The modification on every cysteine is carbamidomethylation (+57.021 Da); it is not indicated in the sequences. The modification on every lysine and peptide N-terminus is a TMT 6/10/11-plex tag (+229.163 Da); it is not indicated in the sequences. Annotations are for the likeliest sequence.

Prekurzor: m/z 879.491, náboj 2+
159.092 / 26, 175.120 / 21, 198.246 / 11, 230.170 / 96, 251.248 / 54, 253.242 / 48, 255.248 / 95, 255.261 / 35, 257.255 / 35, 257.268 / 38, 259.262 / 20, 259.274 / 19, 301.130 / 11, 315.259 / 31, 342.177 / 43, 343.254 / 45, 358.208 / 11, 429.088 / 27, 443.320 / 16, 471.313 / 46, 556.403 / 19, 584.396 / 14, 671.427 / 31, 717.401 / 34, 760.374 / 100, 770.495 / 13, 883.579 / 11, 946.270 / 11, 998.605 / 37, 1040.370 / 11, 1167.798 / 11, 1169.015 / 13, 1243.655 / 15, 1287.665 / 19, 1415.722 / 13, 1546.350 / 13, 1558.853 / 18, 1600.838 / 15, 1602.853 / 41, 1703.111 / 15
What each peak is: y1 at 175.12, y6 at 760.37, y11 at 1287.67, y12 at 1415.72, b1 at 343.25, b2 at 471.31, b3 at 584.40, b4 at 671.43, b5 at 770.50, b6 at 883.58, b7 at 998.61, y3-NH3 at 342.18, a1 at 315.26, a2 at 443.32, a3 at 556.40, int WN at 301.13, immonium W at 159.09, tag ion at 230.17
Best hit: LQLSVLDWNTPSR
Confidence: confident
PTMs: only the fixed ones
Formula: C76[13C]4H129N20[15N]O23
Bonds covered: 8 of 12
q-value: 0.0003
Protein match: Spermidine/spermine N1-acetyltransferase family member 2b (A0A3Q2D3M2)
Residues: 124-136
Observed mass: 1756.967 Da
Order taken from the database: W8-S12

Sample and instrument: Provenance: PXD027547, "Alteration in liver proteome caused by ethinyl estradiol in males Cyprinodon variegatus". Species sampled: Cyprinodon variegatus. The sample: run type: fraction series; material: liver; sex: male; TMT mix: 5 ethinyl estradiol 100 ng/L pools and 5 solvent control (DMSO) pools; time: 7 days exposure. Protease for the digest: trypsin. Measured on LTQ Orbitrap Elite.